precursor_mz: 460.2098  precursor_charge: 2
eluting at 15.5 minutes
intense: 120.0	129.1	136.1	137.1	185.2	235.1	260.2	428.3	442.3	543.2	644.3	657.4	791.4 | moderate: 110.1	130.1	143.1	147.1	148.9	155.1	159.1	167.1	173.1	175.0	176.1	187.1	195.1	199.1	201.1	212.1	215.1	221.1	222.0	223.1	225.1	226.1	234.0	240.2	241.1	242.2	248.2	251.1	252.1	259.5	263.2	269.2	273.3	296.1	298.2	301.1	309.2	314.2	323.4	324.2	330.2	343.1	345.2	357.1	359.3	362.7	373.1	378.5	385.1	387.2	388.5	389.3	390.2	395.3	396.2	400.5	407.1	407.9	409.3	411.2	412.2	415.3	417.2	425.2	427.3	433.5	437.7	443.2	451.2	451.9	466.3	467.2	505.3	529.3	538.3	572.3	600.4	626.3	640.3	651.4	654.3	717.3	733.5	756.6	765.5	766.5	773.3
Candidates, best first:
- GAFTDNER[Label:13C(6)15N(4)] [99%]
Modifications: a heavy SILAC label on R8 | Formula: C31[13C]6H56N8[15N]4O15 | Theoretical neutral mass: 918.4071 Da | Error: -2.2 ppm | Intensity explained: 24% | Protein match: Presequence protease, mitochondrial (PITRM1, Q5JRX3) | Protein positions: 208-215 | Precursor neutral mass: 918.405 Da
Annotation:
185.2: y1+
314.2: y2+
428.3: y3+
543.2: y4+
644.3: y5+
791.4: y6+
129.1: b2+
359.3: b4-H2O+
717.3: b7-H2O+
248.2: a3+
120.0: F immonium

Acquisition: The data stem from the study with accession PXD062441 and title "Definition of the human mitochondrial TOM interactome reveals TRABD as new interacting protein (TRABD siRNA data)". Sampled organism(s): Homo sapiens. Protein digestion was performed with trypsin. Peptides were fragmented with HCD and the spectra were recorded on Orbitrap Ascend. MS2 resolution: low (0.5 m/z tolerance).